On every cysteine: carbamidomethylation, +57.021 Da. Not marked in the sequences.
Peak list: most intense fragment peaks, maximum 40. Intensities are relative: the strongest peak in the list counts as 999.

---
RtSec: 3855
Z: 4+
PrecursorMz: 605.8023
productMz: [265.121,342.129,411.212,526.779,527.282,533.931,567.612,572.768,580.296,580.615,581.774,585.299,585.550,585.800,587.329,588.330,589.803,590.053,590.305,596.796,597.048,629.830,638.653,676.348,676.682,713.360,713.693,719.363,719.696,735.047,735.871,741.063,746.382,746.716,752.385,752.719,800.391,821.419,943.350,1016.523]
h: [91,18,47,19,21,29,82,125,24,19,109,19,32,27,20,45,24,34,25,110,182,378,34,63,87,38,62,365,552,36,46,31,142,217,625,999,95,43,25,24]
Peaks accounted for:
- b20(3+) M+1, 752.719
- b20(3+), 752.385
- b19(3+) M+1, 719.696
- b11(2+), 629.830
- b19(3+), 719.363
- y10-H2O(2+), 572.768
- y10(2+), 581.774
- b14(2+), 800.391
- y2, 265.121
- b18(3+) M+1, 676.682
- b15(3+), 567.612
- b18(3+), 676.348
- y7(2+), 411.212
- b13(2+), 735.871
- y7, 821.419
- parent-CH4SO(4+) M+1, 590.053
- b17(3+), 638.653
- b14(3+), 533.931
- parent-CH4SO(4+) M+2, 590.305
- b10(2+), 580.296
- parent-CH4SO(4+), 589.803
- internal PDE, 342.129
Match: GRFDREIDIGVPDETGRLEVM(+15.99)
Confidence in the match: high
Lower-ranked matches: none close
Mods: oxidation on M21
Elemental formula: C102H166N30O36S
Explained intensity: 78%
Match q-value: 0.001
Source protein: Uncharacterized protein (CHLRE_06g269950v5, A8HW56)
Location: 368-388
Species: Chlamydomonas reinhardtii

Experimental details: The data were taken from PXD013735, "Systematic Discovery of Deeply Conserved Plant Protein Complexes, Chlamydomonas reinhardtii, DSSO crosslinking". Biological source: Chlamydomonas reinhardtii. Sample details: run type: fraction series; strain: UTEX 90; material: whole-cell native extract; treatment: DSSO crosslinking (0.5 mM, 1 hour); extract: size exclusion chromatography fraction of native extract; fraction: SEC fraction 16. Digestion enzyme: chymotrypsin. MS instrument: Orbitrap Fusion Lumos | fragmentation: CID.